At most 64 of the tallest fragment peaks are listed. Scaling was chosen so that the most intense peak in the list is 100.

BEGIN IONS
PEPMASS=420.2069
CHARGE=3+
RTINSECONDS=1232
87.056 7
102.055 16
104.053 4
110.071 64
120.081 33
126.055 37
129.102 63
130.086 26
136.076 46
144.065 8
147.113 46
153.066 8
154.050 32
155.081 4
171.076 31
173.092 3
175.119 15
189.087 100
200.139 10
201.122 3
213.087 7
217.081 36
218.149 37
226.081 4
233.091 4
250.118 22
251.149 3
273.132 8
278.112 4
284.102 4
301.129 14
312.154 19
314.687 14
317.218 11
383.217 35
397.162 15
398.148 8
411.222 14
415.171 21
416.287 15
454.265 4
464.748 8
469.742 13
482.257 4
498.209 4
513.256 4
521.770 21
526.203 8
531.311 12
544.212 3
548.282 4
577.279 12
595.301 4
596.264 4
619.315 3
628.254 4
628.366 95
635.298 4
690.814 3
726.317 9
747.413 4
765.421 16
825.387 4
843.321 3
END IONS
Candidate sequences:
* SENYHPDVVAK: 99%
PTMs: none; Precursor mass error: -0.1 ppm; Backbone bonds with an ion: 9 of 10; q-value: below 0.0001; Source protein: Glucose-methanol-choline oxidoreductase N-terminal domain-containing protein (A0A7M7IUA2); Species: Nasonia vitripennis
Peak assignments: N immonium at 87.056; E immonium at 102.055; H immonium at 110.071; y(1)-18 at 129.102; y(1)-17 at 130.086; Y immonium at 136.076; y(1) at 147.113; a(2) at 189.087; y(2)-18 at 200.139; y(2)-17 at 201.122; int(PD) at 213.087; b(2) at 217.081; y(2) at 218.149; int(NY-28) at 250.118; int(YH-28) at 273.132; int(NY) at 278.112; int(YH) at 301.129; int(PDV) at 312.154; y(6)^2 at 314.687; y(3) at 317.218; y(7)^2 at 383.217; int(PDVV) at 411.222; int(NYH) at 415.171; y(4) at 416.287; y(8)^2 at 464.748; int(PDVVA) at 482.257; y(9)-17^2 at 513.256; y(9)^2 at 521.770; y(5) at 531.311; int(ENYH) at 544.212; y(10)-18^2 at 577.279; y(6) at 628.366; y(7)-18 at 747.413; y(7) at 765.421; b(7) at 843.321

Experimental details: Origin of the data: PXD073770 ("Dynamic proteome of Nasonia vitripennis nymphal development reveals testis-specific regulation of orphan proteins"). Sampled organism(s): Nasonia vitripennis. Proteins were subjected to digestion with trypsin. Spectra were acquired on Q Exactive HF.